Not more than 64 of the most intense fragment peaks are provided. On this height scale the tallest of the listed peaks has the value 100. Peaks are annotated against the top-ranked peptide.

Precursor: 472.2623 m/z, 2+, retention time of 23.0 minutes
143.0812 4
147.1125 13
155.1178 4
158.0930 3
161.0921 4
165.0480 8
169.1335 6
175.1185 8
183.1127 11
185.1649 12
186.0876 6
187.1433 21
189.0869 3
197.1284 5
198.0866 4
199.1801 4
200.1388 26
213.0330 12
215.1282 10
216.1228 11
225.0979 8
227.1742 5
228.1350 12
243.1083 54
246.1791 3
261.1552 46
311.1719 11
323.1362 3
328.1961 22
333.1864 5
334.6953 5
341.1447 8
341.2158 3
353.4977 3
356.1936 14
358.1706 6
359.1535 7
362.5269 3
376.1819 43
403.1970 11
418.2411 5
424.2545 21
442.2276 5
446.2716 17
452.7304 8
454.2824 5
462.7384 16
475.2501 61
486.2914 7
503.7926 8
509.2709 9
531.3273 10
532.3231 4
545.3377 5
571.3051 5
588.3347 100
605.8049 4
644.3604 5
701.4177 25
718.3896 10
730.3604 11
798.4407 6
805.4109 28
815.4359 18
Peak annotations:
y1 +K	147.11
y2 +N	261.16
y3 +D	376.18
y4 +V	475.25
y5 +L	588.33
y6 +I	701.42
b3 +GAN	243.11
b4 +I	356.19
y3-H2O	358.17
y3-NH3	359.15
y5-NH3	571.31
y7-NH3	798.44
b3-H2O	225.10
a4	328.20
internal-AN-CO	158.09
internal-AN	186.09
internal-IL-CO	199.18
internal-NI-CO	200.14
internal-IL	227.17
internal-NI	228.14
internal-NIL	341.22
internal-LVDN	442.23
ID: GANILVDNK (confident)
Molecular formula: C40H70N12O14
Calculated mass: 942.5134 Da
Mass error: -3.6 ppm
Share of listed intensity explained: 56%
Bonds covered: 6 of 8
Measured neutral mass: 942.510 Da
Order not fixed by the main ion series: G1-N3

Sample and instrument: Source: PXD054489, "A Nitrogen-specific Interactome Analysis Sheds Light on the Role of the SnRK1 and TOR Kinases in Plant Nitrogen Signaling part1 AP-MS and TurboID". Sample from Arabidopsis thaliana. Sample details: strain: PSB-D cell culture; material: cell suspension culture cells. Digestion protease: trypsin. Source instrument: Q Exactive.